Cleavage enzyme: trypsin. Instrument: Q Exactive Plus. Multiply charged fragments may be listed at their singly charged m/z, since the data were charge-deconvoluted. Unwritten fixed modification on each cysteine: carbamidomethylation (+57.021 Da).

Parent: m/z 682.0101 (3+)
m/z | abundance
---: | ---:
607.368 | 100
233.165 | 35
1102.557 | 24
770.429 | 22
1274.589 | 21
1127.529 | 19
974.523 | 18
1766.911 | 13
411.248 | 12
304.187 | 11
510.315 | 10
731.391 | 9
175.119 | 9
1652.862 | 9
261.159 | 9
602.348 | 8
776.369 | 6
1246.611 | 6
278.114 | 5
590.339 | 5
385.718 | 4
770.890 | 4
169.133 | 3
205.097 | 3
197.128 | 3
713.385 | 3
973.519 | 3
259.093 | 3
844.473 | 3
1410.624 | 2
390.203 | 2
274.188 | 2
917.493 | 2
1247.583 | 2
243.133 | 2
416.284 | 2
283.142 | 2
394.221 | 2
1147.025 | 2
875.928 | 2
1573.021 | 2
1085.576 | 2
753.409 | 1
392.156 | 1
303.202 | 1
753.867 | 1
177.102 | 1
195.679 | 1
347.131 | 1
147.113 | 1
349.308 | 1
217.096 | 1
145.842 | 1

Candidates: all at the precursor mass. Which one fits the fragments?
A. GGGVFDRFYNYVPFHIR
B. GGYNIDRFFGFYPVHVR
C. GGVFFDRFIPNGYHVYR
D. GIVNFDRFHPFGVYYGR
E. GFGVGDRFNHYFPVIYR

B: GGYNIDRFFGFYPVHVR. For the b and y ions, the match counts are 1 for A, 17 for B, 2 for C, 1 for D and 2 for E.

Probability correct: 99%
Identified fragments: 175.119 = y_1 | 274.188 = y_2 | 411.248 = y_3 | 510.315 = y_4 | 607.368 = y_5 | 304.187 = y_5²⁺ | 770.429 = y_6 | 385.718 = y_6²⁺ | 917.493 = y_7 | 974.523 = y_8 | 1652.862 = y_13 | 1766.911 = y_14 | 278.114 = b_3 | 392.156 = b_4 | 776.369 = b_7 | 1127.529 = b_10 | 1274.589 = b_11 | 394.221 = y_3-NH3 | 590.339 = y_5-NH3 | 753.409 = y_6-NH3 | 169.133 = int. PV-CO | 177.102 = int. FG-CO | 197.128 = int. PV | 205.097 = int. FG